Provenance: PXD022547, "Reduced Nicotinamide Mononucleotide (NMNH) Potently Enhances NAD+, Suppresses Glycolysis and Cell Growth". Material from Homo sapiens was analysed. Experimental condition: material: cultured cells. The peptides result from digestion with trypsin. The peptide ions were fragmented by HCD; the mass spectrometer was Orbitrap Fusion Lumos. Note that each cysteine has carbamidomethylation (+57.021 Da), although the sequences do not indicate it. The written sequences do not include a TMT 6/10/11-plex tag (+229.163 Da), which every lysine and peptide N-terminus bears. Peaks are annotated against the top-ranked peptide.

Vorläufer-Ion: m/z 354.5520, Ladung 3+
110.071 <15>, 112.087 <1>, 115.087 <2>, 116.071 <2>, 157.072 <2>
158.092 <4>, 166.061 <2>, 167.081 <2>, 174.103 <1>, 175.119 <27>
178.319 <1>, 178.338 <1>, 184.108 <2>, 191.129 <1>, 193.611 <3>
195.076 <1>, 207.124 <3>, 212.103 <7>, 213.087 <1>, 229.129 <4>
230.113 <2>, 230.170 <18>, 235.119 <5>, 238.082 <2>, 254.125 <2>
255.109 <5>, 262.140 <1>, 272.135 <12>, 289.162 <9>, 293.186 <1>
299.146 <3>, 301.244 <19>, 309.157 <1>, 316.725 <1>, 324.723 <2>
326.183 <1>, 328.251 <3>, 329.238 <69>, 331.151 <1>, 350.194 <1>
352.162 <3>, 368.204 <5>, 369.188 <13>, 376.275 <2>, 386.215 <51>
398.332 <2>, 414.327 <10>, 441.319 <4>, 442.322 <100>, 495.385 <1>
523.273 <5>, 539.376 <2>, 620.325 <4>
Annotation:
  175.119 y1 +R
  289.162 y2 +N
  386.215 y3 +P
  193.611 y3^2
  523.273 y4 +H
  262.140 y4^2
  620.325 y5 +P
  329.238 b1 +V
  442.322 b2 +L
  539.376 b3 +P
  158.092 y1-17
  272.135 y2-17
  368.204 y3-18
  369.188 y3-17
  301.244 a1
  414.327 a2
  184.108 int(PN-28)
  207.124 int(PH-28)
  212.103 int(PN)
  235.119 int(PH)
  110.071 immonium H
  112.087 immonium R-17
  230.170 tag ion
Candidates:
- VLPHPNR | 0.99
Elemental formula: C45[13C]4H81N14[15N]O11 | Calculated mass: 1060.6345 Da | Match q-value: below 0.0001 | Protein match: Y-box-binding protein 3 (YBX3, P16989) | Precursor neutral mass: 1060.634 Da